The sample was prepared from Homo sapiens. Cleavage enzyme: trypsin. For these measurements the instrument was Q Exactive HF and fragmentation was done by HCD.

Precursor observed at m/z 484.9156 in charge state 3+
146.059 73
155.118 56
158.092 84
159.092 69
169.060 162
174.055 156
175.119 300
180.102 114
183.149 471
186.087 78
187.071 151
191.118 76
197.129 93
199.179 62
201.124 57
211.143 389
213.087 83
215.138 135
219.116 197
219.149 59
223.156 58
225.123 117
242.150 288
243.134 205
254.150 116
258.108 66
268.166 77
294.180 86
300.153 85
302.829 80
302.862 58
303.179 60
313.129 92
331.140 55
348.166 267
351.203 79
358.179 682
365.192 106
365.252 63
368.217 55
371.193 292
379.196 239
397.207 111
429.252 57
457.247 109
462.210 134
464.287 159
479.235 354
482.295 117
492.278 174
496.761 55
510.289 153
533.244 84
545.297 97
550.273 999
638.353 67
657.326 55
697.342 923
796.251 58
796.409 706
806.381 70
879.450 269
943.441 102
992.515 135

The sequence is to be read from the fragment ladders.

Taking the precursor at m/z 484.9156 with its charge of 3+, we get a neutral mass of 1451.725 Da.

Stepping through the y ions from the C-terminus, beginning from water plus a proton (19.018):
y1 175.119: +156.101 = R
y2 365.192: +190.073 = W(+3.99)
y3 479.235: +114.043 = N
y4 550.273: +71.038 = A
y5 697.342: +147.069 = F
y6 796.409: +99.067 = V
y7 943.441: +147.032 = M(+15.99)
Final y -> MH+: 509.29 = a gap, not read here

b ions in order from the N-terminus, measured from a proton (1.007):
b(n) 187.071: +186.064 = maybe W, or A + D, or E + G; order not shown
b(n) 300.153: +113.082 = L/I
b(n) 397.207: +97.054 = P
b(n) 510.289: +113.082 = L/I
b(n) 657.326: +147.037 = M(+15.99)

The steps fix <gap 186.064>LPLM[Oxidation]VFANW[Trp->Kynurenin]R, where a mass stands for residues that they leave open. I and L are not distinguished.

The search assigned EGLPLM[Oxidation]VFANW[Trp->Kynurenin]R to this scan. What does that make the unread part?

186.064 Da is EG, whose residues add up to 186.064.
The whole peptide comes to 1451.723 Da, against 1451.725 measured.

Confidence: 90%
Ions assigned: y(4) = 550.273; y(5) = 697.342; y(6) = 796.409; int(PLM[Oxidation]) = 358.179; int(LP-CO) = 183.149; int(LP) = 211.143; y(3) = 479.235; y(1) = 175.119; y(7)-CH4SO = 879.450; y(2)-NH3 = 348.166; b(4)-H2O = 379.196; b(5)-H2O = 492.278; b(2)-H2O = 169.060; b(5) = 510.289; b(2) = 187.071; y(3)-NH3 = 462.210; a(5) = 482.295; b(4) = 397.207; int(PLM[Oxidation]V) = 457.247; y(2) = 365.192; y(7) = 943.441; b(3) = 300.153; y(1)-NH3 = 158.092; y(4)-NH3 = 533.244; int(AN) = 186.087; int(GLP) = 268.166; imm. W = 159.092; b(6) = 657.326